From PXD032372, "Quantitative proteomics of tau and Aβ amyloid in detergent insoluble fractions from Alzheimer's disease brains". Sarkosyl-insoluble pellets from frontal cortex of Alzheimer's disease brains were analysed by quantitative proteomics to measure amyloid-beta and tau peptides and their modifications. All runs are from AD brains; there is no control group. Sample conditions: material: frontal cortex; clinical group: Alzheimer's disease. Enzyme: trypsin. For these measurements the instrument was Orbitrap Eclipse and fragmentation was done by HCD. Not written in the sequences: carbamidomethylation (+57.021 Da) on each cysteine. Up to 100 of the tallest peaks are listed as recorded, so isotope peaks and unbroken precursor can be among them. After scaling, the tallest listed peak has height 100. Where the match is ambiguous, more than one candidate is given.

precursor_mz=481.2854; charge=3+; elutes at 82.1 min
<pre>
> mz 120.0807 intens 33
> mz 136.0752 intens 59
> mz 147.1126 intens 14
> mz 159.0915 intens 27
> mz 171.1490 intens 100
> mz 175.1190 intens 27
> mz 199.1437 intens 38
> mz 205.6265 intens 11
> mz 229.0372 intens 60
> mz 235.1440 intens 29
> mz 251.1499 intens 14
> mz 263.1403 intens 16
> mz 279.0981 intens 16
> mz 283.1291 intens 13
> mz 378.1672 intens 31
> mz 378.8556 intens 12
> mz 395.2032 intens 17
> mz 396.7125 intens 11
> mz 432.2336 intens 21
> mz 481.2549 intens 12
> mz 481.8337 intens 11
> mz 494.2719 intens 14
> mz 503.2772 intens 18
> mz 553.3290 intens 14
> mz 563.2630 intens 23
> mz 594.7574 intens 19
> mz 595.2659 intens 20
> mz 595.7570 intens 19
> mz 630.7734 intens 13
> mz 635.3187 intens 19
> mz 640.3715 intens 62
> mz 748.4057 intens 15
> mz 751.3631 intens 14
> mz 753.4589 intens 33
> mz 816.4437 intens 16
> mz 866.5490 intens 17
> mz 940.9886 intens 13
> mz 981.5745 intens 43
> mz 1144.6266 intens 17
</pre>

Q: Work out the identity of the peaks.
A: y1 (147.1126), y6 (640.3715), y7 (753.4589), y8 (866.5490), y9 (981.5745), y10 (1144.6266), b2 (199.1437), a2 (171.1490), int(VY-CO) (235.1440), int(HI) (251.1499), int(VY) (263.1403), int(YD) (279.0981), int(VYD) (378.1672), int(LSGH) (395.2032), Y immonium (136.0752)

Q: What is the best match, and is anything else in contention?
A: VVVYDLLSGHIVK (confident, 99%)

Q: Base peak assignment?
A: The ion a2 accounts for m/z 171.1490: the first 2 residues (VV), charge 1+, minus CO.

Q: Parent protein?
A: DDB1- and CUL4-associated factor 11 (DCAF11, Q8TEB1), residues 465 to 477.

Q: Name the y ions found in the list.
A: y1, y6, y7, y8, y9 and y10.

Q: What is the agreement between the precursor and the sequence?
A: The calculated value is m/z 481.2853, and the resulting error is +0.2 ppm.